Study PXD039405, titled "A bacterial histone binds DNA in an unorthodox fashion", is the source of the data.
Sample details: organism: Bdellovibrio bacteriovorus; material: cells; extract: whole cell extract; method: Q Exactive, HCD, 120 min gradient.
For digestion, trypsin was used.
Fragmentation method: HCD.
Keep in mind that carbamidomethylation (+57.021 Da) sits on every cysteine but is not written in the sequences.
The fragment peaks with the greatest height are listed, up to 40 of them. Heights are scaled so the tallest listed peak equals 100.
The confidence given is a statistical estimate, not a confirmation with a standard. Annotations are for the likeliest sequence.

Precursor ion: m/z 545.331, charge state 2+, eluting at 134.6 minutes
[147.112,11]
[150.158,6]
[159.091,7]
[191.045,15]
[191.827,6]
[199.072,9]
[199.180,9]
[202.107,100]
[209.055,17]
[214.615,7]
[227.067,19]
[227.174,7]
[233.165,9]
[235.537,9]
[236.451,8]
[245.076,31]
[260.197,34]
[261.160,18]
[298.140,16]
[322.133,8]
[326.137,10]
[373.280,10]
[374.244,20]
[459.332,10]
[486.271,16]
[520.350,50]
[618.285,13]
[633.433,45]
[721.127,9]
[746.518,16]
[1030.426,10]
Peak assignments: {"147.112": "y1 +K", "260.197": "y2 +L", "373.280": "y3 +L", "520.350": "y4 +F", "633.433": "y5 +I", "746.518": "y6 +L", "245.076": "b2 +ED", "227.067": "b2-18", "326.137": "b3-18", "199.180": "int LI-28", "227.174": "int LI", "233.165": "int IF-28", "261.160": "int IF", "374.244": "int LIF"}
Candidate sequences:
  EDVLIFLLK, very strong, 99%
Modifications: none
Theoretical neutral mass: 1088.6481 Da
Explained intensity: 52%
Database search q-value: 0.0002
Protein: ABC transporter permease (B9G79_10190, A0A1Z3N8X5)
Measured neutral mass: 1088.647 Da
Order not fixed by the main ion series: E1-D2